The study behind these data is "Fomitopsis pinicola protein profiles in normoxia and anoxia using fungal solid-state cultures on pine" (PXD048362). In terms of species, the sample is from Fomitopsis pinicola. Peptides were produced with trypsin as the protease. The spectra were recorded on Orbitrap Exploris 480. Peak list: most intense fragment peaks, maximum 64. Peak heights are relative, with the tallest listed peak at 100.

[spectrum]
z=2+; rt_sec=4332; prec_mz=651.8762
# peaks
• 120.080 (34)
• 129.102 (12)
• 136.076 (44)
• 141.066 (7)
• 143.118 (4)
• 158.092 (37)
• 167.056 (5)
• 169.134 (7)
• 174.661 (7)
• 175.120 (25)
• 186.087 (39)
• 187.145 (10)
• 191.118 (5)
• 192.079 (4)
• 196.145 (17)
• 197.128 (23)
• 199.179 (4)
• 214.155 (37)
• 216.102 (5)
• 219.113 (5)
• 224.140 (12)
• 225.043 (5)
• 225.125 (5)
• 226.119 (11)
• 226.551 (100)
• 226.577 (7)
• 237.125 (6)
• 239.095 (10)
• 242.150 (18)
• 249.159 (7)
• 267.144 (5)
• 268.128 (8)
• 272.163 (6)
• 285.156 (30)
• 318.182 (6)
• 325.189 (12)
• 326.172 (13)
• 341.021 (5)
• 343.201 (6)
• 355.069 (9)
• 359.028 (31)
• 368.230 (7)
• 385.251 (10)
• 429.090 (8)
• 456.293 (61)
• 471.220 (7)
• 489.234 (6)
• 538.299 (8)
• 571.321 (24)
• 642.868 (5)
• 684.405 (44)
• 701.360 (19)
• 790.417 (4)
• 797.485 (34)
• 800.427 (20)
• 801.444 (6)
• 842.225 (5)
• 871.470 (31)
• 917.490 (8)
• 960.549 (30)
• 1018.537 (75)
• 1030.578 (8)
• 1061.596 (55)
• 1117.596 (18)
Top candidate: QLTYLIDAPLR
Estimated probability: 0.99
PTMs: none; Share of listed intensity explained: 43%; Source protein: Elongation factor 1-gamma (FOMPIDRAFT_1025472, S8DUG1); Stretches of unproven order: Q1-L2, P9-L10
Fragment ions:
imm(Y) 136.08
y(1)-NH3 158.09
y(1) 175.12
a(2) 214.16
b(2)-H2O 224.14
b(2)-NH3 225.13
b(2) 242.15
b(3)-H2O 325.19
b(3)-NH3 326.17
b(3) 343.20
y(3)-NH3 368.23
y(3) 385.25
y(4) 456.29
b(4)-NH3 489.23
y(5) 571.32
parent-H2O^2 642.87
y(6) 684.41
y(7) 797.49
y(8) 960.55
y(9) 1061.60
Likely co-fragmented peptide: NAVFAVYSIYR/2 at m/z 651.85, with b(2) 186.09, b(3) 285.16, y(4) 538.30, y(5) 701.36, y(6) 800.43, y(7) 871.47, y(8) 1018.54